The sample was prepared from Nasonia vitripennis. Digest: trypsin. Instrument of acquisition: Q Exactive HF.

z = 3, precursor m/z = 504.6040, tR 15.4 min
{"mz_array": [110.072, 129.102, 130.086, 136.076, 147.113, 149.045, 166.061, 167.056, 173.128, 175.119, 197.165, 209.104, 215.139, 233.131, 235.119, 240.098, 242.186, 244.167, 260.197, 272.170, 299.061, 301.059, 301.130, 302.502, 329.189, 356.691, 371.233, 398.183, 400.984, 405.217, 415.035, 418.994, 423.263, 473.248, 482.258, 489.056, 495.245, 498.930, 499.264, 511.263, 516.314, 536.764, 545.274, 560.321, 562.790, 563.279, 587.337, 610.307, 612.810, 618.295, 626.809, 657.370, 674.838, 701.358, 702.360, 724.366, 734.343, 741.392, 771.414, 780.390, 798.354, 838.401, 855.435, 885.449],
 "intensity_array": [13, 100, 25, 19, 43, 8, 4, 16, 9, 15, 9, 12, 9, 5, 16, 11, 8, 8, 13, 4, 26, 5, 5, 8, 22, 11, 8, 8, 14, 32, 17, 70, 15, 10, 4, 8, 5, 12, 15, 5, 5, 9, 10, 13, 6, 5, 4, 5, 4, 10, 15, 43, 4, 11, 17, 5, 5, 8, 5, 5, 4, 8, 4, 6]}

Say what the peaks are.
Imm-H 110.072; y1-H2O 129.102; y1-NH3 130.086; Imm-Y 136.076; y1 147.113; b2 242.186; y2 260.197; y5 2+ 329.189; b3 371.233; int. PHY 398.183; y3 423.263; b4-NH3 482.258; p-NH3 3+ 498.930; p-NH3 3+ 13C 499.264; int. PHYL 511.263; b9-NH3 2+ 536.764; b9 2+ 545.274; y4 560.321; b10-NH3 2+ 618.295; b10 2+ 626.809; y5 657.370; b11-NH3 2+ 674.838; b6-NH3 724.366; b6 741.392; y6 771.414; b7-NH3 838.401; b7 855.435; y7 885.449

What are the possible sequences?
KLEQQNNPHYLK (0.99)

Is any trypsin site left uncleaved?
After K1; 1 in total.

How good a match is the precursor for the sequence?
The calculated m/z is 504.6037, so the error is +0.6 ppm.

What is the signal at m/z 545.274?
m/z 545.274 is b9 2+: the first 9 residues (KLEQQNNPH), charge 2+.

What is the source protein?
AP-3 complex subunit delta (A0A7M7HCJ8), residues 670 to 681; number of other genes with the same peptide: 1.